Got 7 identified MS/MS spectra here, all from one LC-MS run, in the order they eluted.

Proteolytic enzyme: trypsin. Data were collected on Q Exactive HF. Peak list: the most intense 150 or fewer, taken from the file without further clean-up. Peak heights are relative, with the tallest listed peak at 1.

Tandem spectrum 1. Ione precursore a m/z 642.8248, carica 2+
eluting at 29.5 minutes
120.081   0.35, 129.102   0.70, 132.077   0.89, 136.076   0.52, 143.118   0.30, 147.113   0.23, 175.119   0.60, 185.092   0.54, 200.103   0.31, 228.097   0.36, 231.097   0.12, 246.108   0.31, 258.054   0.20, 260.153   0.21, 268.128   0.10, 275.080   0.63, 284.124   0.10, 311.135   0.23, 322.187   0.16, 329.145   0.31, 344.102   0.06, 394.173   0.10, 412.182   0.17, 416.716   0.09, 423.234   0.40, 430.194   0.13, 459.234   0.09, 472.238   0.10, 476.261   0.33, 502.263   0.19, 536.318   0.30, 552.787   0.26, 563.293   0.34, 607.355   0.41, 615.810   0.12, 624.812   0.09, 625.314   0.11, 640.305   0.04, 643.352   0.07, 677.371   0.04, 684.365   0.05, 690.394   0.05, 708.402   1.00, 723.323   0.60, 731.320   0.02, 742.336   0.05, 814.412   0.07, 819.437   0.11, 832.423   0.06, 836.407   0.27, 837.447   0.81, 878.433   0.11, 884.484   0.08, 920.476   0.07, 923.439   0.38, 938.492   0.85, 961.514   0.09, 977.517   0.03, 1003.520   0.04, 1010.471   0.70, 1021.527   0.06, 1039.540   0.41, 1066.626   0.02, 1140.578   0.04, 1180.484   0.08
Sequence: SGTTTETALTFR - confident, 99%
Share of listed intensity explained: 41%
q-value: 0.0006
Observed mass: 1283.635 Da
Marked peaks:
imm F: 120.081
y1: 175.119
b3-H2O: 228.097
int. TE: 231.097
b3: 246.108
y2: 322.187
b4-H2O: 329.145
y3: 423.234
b5-H2O: 430.194
y4: 536.318
y5: 607.355
y6-H2O: 690.394
y6: 708.402
b8-H2O: 731.320
y7-H2O: 819.437
y7: 837.447
y8-H2O: 920.476
y8: 938.492
y9-H2O: 1021.527
y9: 1039.540
y10: 1140.578

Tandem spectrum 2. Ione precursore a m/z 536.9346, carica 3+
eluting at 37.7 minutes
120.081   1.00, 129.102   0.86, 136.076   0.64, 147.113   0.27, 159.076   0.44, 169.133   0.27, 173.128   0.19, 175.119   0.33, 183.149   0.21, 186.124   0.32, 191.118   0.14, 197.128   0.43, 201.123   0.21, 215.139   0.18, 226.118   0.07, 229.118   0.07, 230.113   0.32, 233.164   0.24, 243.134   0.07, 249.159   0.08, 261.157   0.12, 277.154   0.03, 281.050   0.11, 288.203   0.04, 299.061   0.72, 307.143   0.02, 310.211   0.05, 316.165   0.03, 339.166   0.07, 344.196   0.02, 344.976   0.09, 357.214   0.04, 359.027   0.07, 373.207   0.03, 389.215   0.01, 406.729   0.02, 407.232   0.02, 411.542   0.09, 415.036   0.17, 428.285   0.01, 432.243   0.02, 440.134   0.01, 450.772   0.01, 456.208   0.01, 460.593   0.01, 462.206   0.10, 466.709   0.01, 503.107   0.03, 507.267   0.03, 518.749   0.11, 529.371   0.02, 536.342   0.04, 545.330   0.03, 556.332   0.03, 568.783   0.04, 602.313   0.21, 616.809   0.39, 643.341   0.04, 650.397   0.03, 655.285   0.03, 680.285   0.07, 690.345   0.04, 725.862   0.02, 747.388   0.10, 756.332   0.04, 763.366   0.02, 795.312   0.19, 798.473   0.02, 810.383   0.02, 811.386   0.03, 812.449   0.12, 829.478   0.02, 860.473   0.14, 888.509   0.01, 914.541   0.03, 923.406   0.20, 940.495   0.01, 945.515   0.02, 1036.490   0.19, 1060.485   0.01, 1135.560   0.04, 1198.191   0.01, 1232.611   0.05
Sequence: SAAFPVIKDC(cam)MVDR - confident, 99%
Share of listed intensity explained: 34%
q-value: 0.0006
Observed mass: 1607.782 Da
Marked peaks:
imm F: 120.081
b2: 159.076
y1: 175.119
b3: 230.113
int. PVI: 310.211
int. AFP: 316.165
int. FPV: 344.196
int. IKD: 357.214
y3: 389.215
y7 2+: 462.206
y8 2+: 518.749
y10 2+: 616.809
y5: 680.285
y11 2+: 690.345
y12 2+: 725.862
y6: 795.312
y7: 923.406
y8: 1036.490
y9: 1135.560
y10: 1232.611

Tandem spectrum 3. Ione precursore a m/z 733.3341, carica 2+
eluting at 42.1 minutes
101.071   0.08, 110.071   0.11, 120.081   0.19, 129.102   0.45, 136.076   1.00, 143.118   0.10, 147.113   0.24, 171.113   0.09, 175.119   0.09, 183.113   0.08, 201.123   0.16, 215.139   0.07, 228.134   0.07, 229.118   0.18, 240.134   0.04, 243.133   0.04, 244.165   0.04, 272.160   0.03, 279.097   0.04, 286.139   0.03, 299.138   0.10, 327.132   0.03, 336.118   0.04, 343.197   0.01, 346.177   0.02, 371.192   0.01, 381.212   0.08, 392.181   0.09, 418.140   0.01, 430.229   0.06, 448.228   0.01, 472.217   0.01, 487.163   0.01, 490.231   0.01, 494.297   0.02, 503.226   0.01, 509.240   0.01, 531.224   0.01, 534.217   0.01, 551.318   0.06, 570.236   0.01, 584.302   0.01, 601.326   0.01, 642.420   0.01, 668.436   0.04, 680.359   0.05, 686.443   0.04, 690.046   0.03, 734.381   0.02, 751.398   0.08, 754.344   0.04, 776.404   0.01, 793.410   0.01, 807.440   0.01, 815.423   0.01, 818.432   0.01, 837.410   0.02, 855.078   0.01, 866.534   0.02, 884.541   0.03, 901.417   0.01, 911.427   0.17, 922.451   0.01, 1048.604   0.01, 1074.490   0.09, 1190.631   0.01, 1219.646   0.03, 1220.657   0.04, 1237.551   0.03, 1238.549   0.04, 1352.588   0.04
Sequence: IDYYC(cam)AEGLYAK - fairly confident, 90%
Share of listed intensity explained: 68%
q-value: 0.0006
Observed mass: 1464.654 Da
Marked peaks:
y1-H2O: 129.102
imm Y: 136.076
int. GL-CO: 143.118
y1: 147.113
int. GL: 171.113
a2: 201.123
b2: 229.118
int. DY: 279.097
int. YY-CO: 299.138
int. YY: 327.132
int. AEGL: 371.192
y3: 381.212
b3: 392.181
int. C(cam)AEG: 418.140
int. YYC(cam): 487.163
y4: 494.297
y5: 551.318
y6: 680.359
y7: 751.398
y8: 911.427
y9: 1074.490
y10: 1237.551
y10 M+1: 1238.549
y11: 1352.588

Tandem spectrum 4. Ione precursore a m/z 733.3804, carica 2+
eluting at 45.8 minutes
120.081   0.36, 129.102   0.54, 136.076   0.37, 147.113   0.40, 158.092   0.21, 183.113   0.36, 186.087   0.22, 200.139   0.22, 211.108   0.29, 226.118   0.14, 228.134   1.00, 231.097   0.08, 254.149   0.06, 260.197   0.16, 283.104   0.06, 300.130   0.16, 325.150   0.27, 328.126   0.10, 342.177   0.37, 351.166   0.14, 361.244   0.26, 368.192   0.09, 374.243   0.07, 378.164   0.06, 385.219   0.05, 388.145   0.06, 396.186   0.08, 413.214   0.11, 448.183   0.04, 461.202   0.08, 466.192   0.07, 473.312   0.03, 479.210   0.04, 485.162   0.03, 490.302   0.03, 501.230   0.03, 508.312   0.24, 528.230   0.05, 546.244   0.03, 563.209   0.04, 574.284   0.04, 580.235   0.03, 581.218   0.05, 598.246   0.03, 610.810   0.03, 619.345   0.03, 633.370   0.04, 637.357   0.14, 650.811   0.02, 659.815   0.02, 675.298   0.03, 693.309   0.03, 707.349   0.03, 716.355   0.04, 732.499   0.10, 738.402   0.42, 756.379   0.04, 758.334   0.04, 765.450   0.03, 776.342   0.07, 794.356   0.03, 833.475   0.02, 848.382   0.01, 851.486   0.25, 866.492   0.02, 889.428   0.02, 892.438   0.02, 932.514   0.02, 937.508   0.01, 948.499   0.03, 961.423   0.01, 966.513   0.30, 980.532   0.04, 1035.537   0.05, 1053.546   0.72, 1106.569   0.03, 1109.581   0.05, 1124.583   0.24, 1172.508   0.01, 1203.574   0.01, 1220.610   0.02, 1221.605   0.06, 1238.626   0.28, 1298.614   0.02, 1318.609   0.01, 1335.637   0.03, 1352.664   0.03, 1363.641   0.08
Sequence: LNNASDITEFTIK - confident, 99%
Share of listed intensity explained: 74%
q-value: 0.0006
Observed mass: 1464.746 Da
Marked peaks:
imm F: 120.081
y1-H2O: 129.102
y1: 147.113
int. NA-CO: 158.092
int. NA: 186.087
a2: 200.139
b2-NH3: 211.108
b2: 228.134
int. TE: 231.097
y2: 260.197
int. NNA: 300.130
b3-NH3: 325.150
b3: 342.177
y3: 361.244
int. TEF: 378.164
a4: 385.219
int. NASD: 388.145
b4-NH3: 396.186
b4: 413.214
int. TEFT: 479.210
y4-H2O: 490.302
y4: 508.312
b6-NH3: 598.246
y11-H2O 2+: 610.810
y5-H2O: 619.345
y5: 637.357
y6: 738.402
y7-H2O: 833.475
y7: 851.486
y8-H2O: 948.499
y8: 966.513
y9-H2O: 1035.537
y9: 1053.546
y10-H2O: 1106.569
y10: 1124.583
y11-H2O: 1220.610
y11-NH3: 1221.605
y11: 1238.626
y12-NH3: 1335.637
y12: 1352.664

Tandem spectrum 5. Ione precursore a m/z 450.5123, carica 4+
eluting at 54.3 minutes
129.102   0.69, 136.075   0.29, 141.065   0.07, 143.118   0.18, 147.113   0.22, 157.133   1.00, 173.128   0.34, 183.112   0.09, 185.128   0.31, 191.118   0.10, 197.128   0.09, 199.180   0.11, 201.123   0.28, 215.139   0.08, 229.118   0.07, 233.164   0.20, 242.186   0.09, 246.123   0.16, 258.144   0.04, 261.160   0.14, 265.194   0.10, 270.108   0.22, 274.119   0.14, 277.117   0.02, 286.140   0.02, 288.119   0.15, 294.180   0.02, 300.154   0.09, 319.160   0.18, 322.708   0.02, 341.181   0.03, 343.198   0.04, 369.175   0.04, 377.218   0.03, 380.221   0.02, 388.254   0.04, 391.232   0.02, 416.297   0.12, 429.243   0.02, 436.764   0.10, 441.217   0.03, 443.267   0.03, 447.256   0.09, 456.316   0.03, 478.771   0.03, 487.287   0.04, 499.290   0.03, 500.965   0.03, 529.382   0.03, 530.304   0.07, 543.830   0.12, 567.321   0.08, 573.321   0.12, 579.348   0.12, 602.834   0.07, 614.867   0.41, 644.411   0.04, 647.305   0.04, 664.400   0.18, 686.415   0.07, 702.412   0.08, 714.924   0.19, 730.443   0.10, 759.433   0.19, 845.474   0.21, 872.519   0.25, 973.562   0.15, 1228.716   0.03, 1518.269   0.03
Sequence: ALDATVAAIKDALVKGDK - confident, 99%
Share of listed intensity explained: 52%
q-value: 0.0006
Observed mass: 1798.020 Da
Marked peaks:
y1-H2O: 129.102
y1: 147.113
a2: 157.133
b2: 185.128
int. DAT-H2O: 270.108
int. DAT: 288.119
b3: 300.154
y3: 319.160
int. ATVA: 343.198
y4-H2O: 429.243
y13 3+: 443.267
y4: 447.256
y9-NH3 2+: 478.771
y9 2+: 487.287
y10 2+: 543.830
y11 2+: 579.348
y12 2+: 614.867
y13 2+: 664.400
y14 2+: 714.924
y7: 730.443
y8: 845.474
y9: 973.562
y12: 1228.716

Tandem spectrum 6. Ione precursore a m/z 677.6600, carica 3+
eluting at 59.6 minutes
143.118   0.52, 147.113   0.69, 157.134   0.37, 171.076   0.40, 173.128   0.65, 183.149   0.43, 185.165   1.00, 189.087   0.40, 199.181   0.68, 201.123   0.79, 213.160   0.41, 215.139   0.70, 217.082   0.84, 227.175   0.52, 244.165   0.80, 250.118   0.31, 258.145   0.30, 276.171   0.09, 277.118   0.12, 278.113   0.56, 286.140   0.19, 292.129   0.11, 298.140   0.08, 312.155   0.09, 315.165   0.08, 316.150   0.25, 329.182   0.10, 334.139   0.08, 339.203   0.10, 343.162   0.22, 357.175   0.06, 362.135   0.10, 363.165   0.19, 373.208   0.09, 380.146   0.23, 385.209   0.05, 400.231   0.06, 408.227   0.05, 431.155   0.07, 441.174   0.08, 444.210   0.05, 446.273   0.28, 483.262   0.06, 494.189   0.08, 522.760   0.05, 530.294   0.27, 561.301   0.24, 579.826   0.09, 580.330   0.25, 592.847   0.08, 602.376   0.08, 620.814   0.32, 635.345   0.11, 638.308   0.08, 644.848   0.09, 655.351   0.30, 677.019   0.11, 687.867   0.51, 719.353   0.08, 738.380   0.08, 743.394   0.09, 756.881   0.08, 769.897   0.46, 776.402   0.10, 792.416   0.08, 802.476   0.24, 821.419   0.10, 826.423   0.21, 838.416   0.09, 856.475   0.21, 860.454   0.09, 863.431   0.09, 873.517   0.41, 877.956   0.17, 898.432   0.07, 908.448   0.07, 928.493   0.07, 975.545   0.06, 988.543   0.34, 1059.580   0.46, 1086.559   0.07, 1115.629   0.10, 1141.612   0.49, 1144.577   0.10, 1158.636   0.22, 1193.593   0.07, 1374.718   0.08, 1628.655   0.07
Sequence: TDYNYSEVADGIKDTIAR - fairly confident, 90%
Share of listed intensity explained: 26%
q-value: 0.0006
Observed mass: 2029.958 Da
Marked peaks:
a2: 189.087
b2: 217.082
int. VAD: 286.140
int. SEV-H2O: 298.140
int. SEV: 316.150
int. VADG: 343.162
int. ADGI: 357.175
b3-H2O: 362.135
b3: 380.146
int. YNY: 441.174
b4: 494.189
y10 2+: 530.294
y11 2+: 579.826
y12-H2O 2+: 635.345
y13 2+: 687.867
y15 2+: 826.423
y8: 873.517
y9: 988.543
y10: 1059.580
y11-NH3: 1141.612
y13: 1374.718

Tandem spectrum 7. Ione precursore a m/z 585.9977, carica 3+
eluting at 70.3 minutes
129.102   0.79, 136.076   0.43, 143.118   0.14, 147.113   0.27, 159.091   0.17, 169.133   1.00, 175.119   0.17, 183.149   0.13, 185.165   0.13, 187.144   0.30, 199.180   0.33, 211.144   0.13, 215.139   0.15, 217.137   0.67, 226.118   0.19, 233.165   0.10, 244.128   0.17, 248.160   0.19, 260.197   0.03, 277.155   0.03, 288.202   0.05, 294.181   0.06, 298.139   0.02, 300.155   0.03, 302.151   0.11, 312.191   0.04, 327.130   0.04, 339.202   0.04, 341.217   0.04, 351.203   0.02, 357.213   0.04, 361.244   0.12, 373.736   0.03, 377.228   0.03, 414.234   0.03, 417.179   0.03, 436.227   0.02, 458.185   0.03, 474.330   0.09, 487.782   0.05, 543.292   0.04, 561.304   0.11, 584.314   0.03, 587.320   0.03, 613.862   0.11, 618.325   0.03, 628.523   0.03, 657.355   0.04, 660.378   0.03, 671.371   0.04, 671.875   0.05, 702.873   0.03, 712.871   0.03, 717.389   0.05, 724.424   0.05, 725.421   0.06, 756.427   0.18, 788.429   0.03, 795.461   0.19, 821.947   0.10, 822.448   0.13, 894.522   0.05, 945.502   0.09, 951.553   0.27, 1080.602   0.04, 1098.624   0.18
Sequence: LMGLDKFGVASYLLTK - confident, 99%
Share of listed intensity explained: 49%
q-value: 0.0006
Observed mass: 1754.971 Da
Marked peaks:
y1-H2O: 129.102
imm Y: 136.076
y1: 147.113
a2: 217.137
y2: 248.160
b3: 302.151
int. LDK: 357.213
y3: 361.244
int. GLDK: 414.234
int. MGLD: 417.179
y4: 474.330
y11 2+: 613.862
y12 2+: 671.371
y12 2+ M+1: 671.875
y6: 724.424
y14 2+: 756.427
y7: 795.461
y15 2+: 821.947
y15 2+ M+1: 822.448
y8: 894.522
y9: 951.553
y10-H2O: 1080.602
y10: 1098.624